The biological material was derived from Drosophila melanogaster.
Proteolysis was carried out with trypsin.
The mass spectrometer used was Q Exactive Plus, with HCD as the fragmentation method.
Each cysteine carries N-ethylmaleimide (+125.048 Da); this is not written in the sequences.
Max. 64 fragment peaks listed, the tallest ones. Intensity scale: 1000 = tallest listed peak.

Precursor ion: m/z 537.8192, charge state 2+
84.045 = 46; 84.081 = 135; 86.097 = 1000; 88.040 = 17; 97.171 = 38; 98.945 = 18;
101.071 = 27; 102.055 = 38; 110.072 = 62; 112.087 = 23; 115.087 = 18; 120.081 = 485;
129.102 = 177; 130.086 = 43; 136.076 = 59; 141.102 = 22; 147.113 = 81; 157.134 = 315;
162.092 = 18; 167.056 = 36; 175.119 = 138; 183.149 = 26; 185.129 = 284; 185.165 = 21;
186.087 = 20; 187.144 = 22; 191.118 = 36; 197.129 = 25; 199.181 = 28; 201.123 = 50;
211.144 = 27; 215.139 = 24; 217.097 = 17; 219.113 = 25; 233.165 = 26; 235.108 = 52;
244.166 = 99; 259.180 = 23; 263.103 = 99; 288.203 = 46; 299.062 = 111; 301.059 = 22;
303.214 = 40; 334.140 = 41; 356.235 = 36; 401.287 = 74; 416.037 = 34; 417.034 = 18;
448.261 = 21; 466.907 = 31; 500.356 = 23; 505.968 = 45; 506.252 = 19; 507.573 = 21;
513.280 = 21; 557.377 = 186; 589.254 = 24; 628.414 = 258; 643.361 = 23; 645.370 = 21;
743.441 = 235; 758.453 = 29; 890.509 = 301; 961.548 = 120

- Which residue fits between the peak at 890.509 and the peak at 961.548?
  gap=71.039; residue=alanine (A); residue mass=71.037

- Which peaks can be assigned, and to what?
  175.119 is y1 +R, 288.203 is y2 +I, 401.287 is y3 +L, 500.356 is y4 +V, 557.377 is y5 +G, 628.414 is y6 +A, 743.441 is y7 +D, 890.509 is y8 +F, 961.548 is y9 +A, 185.129 is b2 +LA, 157.134 is a2, 191.118 is AF-CO internal, 219.113 is AF internal, 235.108 is FD-CO internal, 263.103 is FD internal, 334.140 is AFD internal, 86.097 is immonium L/I, 88.040 is immonium D, 112.087 is immonium R-NH3, 120.081 is immonium F

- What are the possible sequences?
  LAFDAGVLIR, 99%

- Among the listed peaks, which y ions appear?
  y1, y2, y3, y4, y5, y6, y7, y8 and y9.

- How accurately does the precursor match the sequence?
  Theory gives m/z 537.8189; the error is then +0.5 ppm.

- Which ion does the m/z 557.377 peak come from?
  You are looking at y5 at m/z 557.377, which corresponds to the last 5 residues (GVLIR), charge 1+.

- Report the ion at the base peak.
  The ion immonium L/I accounts for m/z 86.097: the immonium ion of leucine or isoleucine.